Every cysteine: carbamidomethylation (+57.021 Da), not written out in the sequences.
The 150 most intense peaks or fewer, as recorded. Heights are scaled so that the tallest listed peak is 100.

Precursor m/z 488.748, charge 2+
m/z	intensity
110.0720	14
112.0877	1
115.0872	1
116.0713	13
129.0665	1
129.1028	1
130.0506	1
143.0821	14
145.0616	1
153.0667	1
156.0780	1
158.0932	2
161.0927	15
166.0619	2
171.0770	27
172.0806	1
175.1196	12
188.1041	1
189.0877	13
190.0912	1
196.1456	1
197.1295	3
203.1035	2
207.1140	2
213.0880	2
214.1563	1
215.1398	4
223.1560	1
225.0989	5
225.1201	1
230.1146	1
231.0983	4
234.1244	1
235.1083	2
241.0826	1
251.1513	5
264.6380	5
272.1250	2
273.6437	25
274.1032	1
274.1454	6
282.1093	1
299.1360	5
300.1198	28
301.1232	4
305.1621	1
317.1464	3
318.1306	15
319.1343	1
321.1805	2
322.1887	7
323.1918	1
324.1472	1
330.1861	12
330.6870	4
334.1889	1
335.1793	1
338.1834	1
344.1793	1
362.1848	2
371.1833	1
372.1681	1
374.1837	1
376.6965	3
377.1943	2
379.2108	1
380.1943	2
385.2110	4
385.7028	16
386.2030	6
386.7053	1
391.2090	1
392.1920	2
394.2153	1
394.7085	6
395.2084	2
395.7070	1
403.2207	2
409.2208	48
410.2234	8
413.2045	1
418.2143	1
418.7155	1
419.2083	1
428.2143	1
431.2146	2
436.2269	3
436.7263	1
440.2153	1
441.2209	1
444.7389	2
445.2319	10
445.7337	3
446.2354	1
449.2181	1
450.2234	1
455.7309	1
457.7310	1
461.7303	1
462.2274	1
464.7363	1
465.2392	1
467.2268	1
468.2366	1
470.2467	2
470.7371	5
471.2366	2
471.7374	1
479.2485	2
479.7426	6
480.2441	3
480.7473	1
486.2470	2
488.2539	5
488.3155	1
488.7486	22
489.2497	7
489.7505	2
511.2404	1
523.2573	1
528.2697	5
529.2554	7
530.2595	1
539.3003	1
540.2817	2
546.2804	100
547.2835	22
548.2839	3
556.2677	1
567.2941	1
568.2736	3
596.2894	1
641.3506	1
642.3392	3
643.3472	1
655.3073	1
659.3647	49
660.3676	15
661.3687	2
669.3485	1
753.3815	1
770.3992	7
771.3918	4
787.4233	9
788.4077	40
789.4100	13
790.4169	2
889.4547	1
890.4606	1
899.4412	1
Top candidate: STQ(deam)IHSFR, probability 99%
PTMs: deamidation on Q3 | Elemental formula: C42H65N13O14 | Monoisotopic mass: 975.4774 Da | Explained intensity: 84% | Bonds covered: 7 of 7 | Protein match: Class A basic helix-loop-helix protein 15 (BHLHA15, Q7RTS1) | Protein positions: 179-186 | Precursor neutral mass: 975.481 Da | Order not fixed by the main ion series: none
Fragment ions: 110.0720: H immonium, 112.0877: R-17 immonium, 158.0932: y1-17, 161.0927: a2, 171.0770: b2-18, 172.0806: b2-18 13C, 175.1196: y1, 189.0877: b2, 190.0912: b2 13C, 203.1035: internal-TQ(deam)-28, 207.1140: internal-SF-28, 213.0880: internal-TQ(deam)-18, 223.1560: internal-IH-28, 225.0989: internal-HS, 231.0983: internal-TQ(deam), 235.1083: internal-SF, 251.1513: internal-IH, 264.6380: y4-18(2+), 273.6437: y4(2+), 274.1454: y4(2+) 13C, 300.1198: b3-18, 301.1232: b3-18 13C, 305.1621: y2-17, 318.1306: b3, 319.1343: b3 13C, 321.1805: y5-18(2+), 322.1887: y2, 323.1918: y2 13C, 330.1861: y5(2+), 330.6870: y5(2+) 13C, 338.1834: internal-IHS, 372.1681: internal-HSF, 380.1943: internal-Q(deam)IH, 385.7028: y6-18(2+), 386.2030: y6-18(2+) 13C, 386.7053: y6-18(2+) 13C2, 391.2090: y3-18, 392.1920: y3-17, 394.7085: y6(2+), 395.2084: y6(2+) 13C, 395.7070: y6(2+) 13C2, 403.2207: a4, 409.2208: y3, 410.2234: y3 13C, 413.2045: b4-18, 431.2146: b4, 436.2269: y7-18(2+), 436.7263: y7-18(2+) 13C, 445.2319: y7(2+), 445.7337: y7(2+) 13C, 446.2354: y7(2+) 13C2, 467.2268: internal-Q(deam)IHS, 479.7426: precursor-18(2+), 480.2441: precursor-18(2+) 13C, 480.7473: precursor-18(2+) 13C2, 488.7486: precursor(2+), 489.2497: precursor(2+) 13C, 489.7505: precursor(2+) 13C2, 528.2697: y4-18, 529.2554: y4-17, 530.2595: y4-17 13C, 540.2817: a5, 546.2804: y4, 547.2835: y4 13C, 548.2839: y4 13C2, 568.2736: b5, 641.3506: y5-18, 642.3392: y5-17, 643.3472: y5-17 13C, 655.3073: b6, 659.3647: y5, 660.3676: y5 13C, 661.3687: y5 13C2, 770.3992: y6-18, 788.4077: y6, 789.4100: y6 13C, 790.4169: y6 13C2, 889.4547: y7, 890.4606: y7 13C

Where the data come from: The analysed material came from Homo sapiens. The fragments were produced by HCD.